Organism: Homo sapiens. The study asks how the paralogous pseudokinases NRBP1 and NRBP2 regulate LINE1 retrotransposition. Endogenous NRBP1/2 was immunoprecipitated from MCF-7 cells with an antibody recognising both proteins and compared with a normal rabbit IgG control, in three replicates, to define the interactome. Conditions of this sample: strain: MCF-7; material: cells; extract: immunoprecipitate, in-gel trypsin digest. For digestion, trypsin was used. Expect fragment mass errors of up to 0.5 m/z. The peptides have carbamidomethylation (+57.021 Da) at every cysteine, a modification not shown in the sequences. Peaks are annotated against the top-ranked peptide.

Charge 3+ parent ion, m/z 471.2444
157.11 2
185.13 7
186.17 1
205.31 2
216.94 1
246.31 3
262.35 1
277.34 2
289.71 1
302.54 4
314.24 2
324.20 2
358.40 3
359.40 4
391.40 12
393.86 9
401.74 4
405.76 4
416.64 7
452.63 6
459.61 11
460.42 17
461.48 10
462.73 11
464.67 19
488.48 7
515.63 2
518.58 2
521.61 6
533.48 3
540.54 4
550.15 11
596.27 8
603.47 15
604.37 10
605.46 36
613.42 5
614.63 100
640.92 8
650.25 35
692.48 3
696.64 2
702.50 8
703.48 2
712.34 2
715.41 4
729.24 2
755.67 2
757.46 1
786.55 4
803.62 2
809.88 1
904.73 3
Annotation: y2 at 246.31 | y3 at 359.40 | y4 at 488.48 | y5 at 603.47 | y6 at 702.50 | y7 at 803.62 | y8 at 904.73 | y9^2 at 521.61 | y10^2 at 550.15 | y11^2 at 614.63 | y12^2 at 650.25 | b2 at 185.13 | b9^2 at 462.73 | y7-NH3 at 786.55 | y11-H2O^2 at 605.46 | y12-H2O^2 at 640.92 | b7-H2O at 692.48 | y6 13C at 703.48
Best candidate: LAQ(deam)GHTTVDELAR [95%]
Modifications: deamidation on Q3; Elemental formula: C59H98N18O22; Calculated mass: 1410.7103 Da; Error: +0.8 ppm; Intensity explained: 61%; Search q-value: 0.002; Residues whose order the peaks leave open: A12-R13